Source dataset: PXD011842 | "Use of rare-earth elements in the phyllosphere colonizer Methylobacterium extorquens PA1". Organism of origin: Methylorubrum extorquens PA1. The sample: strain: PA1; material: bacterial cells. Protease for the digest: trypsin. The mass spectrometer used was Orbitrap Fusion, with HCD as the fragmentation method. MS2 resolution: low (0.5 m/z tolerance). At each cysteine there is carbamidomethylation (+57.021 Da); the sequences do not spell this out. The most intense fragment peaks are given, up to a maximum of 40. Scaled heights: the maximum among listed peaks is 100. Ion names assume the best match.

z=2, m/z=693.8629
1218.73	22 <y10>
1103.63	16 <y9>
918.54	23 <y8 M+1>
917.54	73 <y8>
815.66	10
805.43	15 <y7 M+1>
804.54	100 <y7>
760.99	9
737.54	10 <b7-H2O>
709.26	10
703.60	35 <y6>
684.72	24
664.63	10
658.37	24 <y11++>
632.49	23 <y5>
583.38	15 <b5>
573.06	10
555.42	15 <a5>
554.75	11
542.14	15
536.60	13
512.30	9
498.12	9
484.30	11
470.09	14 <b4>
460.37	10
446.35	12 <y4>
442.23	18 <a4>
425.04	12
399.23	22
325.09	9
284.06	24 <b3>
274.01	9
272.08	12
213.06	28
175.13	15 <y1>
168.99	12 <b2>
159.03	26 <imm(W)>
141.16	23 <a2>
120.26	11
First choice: APDWLTAWTGIR - almost certain, 99%
Mods: none
Elemental formula: C65H95N17O17
Precursor mass error: +1.5 ppm
Intensity explained: 67%
Bond coverage: 9 of 11
From protein: Nicotinate phosphoribosyltransferase (pncB, A0A1S1P702)
Residues: 294-305
Residues whose order the peaks leave open: T9-I11